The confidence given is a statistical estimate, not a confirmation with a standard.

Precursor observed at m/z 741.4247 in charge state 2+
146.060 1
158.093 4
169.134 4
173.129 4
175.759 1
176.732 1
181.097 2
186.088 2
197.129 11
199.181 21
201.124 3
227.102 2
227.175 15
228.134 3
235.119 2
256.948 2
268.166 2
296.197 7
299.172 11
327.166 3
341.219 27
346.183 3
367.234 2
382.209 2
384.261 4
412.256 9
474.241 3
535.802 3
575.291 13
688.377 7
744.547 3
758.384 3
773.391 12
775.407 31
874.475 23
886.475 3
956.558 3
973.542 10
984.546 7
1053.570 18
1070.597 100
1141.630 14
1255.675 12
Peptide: LLNAPVVSITQGRN
Match probability: 99%
PTMs: none
Molecular formula: C64H112N20O20
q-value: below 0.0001
Protein: L-amino-acid oxidase (Il4i1, O09046)
Protein positions: 281-294
Species: Mus musculus
Neutral mass: 1480.835 Da
Stretches of unproven order: G12-N14
Annotation:
y3+ 346.183
y4+ 474.241
y5+ 575.291
y6+ 688.377
y7+ 775.407
y8+ 874.475
y9+ 973.542
y10+ 1070.597
y10++ 535.802
y11+ 1141.630
y12+ 1255.675
b2+ 227.175
b3+ 341.219
b4+ 412.256
y7-NH3+ 758.384
y10-NH3+ 1053.570
a2+ 199.181
a4+ 384.261
internal NA-CO 158.093
internal PV-CO 169.134
internal SI-CO 173.129
internal NA 186.088
internal PV 197.129
internal SI 201.124
internal LN 228.134
internal APV 268.166
internal PVV 296.197
internal LNA 299.172
internal APVV 367.234
internal NAPV 382.209

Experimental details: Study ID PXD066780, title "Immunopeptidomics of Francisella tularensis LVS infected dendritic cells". MHC-II (I-Ab) complexes were immunoprecipitated with Y-3P antibody, acid-eluted and cleaned by SCX and C18 solid-phase extraction. Bacterial pellets were lysed in SDC and digested with Lys-C/trypsin. Nano-LC C18 reversed phase with positive-mode HCD DDA on a Q Exactive. The spectra come from peptides that were not subjected to protease digestion. Data were collected on Q Exactive.